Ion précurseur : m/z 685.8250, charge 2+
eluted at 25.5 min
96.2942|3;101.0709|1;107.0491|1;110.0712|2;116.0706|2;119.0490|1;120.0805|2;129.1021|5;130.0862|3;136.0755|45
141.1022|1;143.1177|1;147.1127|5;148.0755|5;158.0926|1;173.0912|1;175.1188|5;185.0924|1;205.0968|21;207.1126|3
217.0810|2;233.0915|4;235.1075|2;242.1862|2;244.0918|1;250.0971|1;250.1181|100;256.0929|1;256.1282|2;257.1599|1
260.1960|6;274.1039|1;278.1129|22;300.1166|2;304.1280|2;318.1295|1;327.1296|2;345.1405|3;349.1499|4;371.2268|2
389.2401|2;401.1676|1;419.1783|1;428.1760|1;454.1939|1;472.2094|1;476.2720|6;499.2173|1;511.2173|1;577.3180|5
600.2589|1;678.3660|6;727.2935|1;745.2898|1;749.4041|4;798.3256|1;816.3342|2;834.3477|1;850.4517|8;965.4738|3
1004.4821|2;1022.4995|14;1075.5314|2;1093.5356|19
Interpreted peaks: 147.1127: y1 +K; 260.1960: y2 +I; 389.2401: y3 +E; 476.2720: y4 +S; 577.3180: y5 +T; 678.3660: y6 +T; 749.4041: y7 +A; 850.4517: y8 +T; 965.4738: y9 +D; 1022.4995: y10 +G; 1093.5356: y11 +A; 278.1129: b2 +(cam)-GY; 349.1499: b3 +A; 129.1021: y1-H2O; 130.0862: y1-NH3; 242.1862: y2-H2O; 371.2268: y3-H2O; 1004.4821: y10-H2O; 1075.5314: y11-H2O; 250.1181: a2; 173.0912: int(TA); 207.1126: int(YA-CO); 217.0810: int(DT); 235.1075: int(YA); 244.0918: int(AGD); 256.0929: int(GDT-H2O); 274.1039: int(GDT); 300.1166: int(TSE-H2O); 318.1295: int(TSE); 345.1405: int(AGDT); 419.1783: int(TTSE); 136.0755: imm Y
Proposed sequence: (cam)-GYAGDTATTSEIK, probability 0.65; else something else, probability 0.35
Neutral mass: 1369.635 Da

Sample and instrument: The sample analysed here came from Escherichia coli. Digestion was done with trypsin. Mass spectrometer Q Exactive, fragmentation HCD.